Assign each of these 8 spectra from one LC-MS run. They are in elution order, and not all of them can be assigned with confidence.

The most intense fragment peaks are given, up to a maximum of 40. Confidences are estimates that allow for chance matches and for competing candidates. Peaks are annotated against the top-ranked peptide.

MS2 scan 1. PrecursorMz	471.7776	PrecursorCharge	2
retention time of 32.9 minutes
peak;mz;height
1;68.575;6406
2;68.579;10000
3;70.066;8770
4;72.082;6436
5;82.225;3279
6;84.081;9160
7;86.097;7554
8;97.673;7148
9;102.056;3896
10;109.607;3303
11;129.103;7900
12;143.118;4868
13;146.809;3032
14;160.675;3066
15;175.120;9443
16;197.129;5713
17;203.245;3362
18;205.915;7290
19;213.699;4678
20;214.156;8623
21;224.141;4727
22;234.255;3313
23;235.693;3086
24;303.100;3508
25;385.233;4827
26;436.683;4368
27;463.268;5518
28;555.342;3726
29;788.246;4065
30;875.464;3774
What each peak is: no assignments
Ranked matches: unassigned

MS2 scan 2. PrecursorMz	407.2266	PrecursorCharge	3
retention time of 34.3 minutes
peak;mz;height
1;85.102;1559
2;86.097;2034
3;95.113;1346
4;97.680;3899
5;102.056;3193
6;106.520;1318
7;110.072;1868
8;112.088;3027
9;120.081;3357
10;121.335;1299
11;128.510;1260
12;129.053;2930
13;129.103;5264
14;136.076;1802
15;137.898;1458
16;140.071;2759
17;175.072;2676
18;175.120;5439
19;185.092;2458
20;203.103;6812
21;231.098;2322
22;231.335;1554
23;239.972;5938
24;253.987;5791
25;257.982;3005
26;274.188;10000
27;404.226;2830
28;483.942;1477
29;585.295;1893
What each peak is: no assignments
Ranked matches: no confident match

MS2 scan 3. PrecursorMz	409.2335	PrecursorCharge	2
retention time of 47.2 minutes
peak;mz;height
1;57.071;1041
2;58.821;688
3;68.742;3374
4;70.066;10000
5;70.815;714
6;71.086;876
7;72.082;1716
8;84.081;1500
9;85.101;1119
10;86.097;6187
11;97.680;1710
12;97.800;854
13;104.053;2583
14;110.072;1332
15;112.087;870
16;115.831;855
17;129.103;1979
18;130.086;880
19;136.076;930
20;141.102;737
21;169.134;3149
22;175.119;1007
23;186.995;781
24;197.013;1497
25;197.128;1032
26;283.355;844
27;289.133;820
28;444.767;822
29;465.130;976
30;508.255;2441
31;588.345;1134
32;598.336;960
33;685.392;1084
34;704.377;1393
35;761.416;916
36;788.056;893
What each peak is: no assignments
Ranked matches: unassigned

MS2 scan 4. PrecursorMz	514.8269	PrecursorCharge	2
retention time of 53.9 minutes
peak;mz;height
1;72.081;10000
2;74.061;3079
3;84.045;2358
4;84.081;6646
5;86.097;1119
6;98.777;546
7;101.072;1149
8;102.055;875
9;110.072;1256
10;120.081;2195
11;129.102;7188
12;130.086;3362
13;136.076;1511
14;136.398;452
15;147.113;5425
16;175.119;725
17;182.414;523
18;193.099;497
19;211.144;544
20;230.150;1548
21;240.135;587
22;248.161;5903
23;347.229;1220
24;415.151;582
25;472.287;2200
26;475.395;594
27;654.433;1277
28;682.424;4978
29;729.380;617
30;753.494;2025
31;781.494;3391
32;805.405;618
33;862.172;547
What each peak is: 72.081 imm V, 74.061 imm T, 84.081 imm K-NH3, 86.097 imm L/I, 129.102 y1-H2O, 130.086 y1-NH3, 147.113 y1, 211.144 internal LP, 230.150 y2-H2O, 248.161 y2, 347.229 y3, 472.287 b4, 654.433 a6, 682.424 b6, 753.494 y7-H2O, 781.494 b7
Ranked matches:
* RTTLPLVTK, probability 0.85
* anything else, probability 0.15

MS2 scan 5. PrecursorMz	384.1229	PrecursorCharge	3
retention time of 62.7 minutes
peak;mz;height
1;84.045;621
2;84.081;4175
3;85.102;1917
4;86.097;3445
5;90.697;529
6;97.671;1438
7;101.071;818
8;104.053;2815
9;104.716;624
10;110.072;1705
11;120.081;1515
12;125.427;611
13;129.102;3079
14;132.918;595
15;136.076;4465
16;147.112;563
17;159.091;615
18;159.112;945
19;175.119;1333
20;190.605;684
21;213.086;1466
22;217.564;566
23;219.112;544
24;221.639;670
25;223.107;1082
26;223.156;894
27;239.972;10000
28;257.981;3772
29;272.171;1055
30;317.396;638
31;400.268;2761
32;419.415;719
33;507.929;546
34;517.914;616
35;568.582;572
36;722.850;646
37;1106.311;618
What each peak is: no assignments
Ranked matches: unknown

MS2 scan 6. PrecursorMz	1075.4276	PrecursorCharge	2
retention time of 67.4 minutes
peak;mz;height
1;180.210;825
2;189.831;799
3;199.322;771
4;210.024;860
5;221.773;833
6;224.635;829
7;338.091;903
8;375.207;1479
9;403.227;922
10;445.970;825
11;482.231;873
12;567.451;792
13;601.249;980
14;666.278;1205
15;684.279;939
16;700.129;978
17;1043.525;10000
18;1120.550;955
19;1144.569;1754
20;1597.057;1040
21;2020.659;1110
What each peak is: no assignments
Ranked matches: unassigned

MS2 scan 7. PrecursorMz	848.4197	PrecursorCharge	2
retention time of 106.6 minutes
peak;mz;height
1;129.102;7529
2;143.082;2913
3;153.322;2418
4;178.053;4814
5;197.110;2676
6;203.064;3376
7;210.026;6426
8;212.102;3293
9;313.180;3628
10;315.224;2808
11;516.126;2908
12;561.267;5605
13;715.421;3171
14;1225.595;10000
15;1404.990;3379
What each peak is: 212.102 b2, 1225.595 y10
Ranked matches:
* NPMKPPAFPEPWER, probability 0.60
* anything else, probability 0.40

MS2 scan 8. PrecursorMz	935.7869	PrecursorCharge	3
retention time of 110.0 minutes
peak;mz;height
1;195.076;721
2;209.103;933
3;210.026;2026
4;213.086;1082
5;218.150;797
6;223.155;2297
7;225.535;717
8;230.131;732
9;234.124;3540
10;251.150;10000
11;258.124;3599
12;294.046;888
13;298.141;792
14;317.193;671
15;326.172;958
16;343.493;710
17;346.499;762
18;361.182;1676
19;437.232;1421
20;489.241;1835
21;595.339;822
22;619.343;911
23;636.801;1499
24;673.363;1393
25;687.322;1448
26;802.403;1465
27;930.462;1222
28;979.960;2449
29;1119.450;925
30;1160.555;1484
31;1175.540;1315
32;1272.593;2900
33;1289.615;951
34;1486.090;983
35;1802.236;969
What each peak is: no assignments
Ranked matches: unidentified

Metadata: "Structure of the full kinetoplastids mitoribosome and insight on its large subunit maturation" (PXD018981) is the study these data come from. Species listed for the study: Leishmania tarentolae and Trypanosoma cruzi cruzi. Proteolysis: trypsin. Acquired on Q Exactive.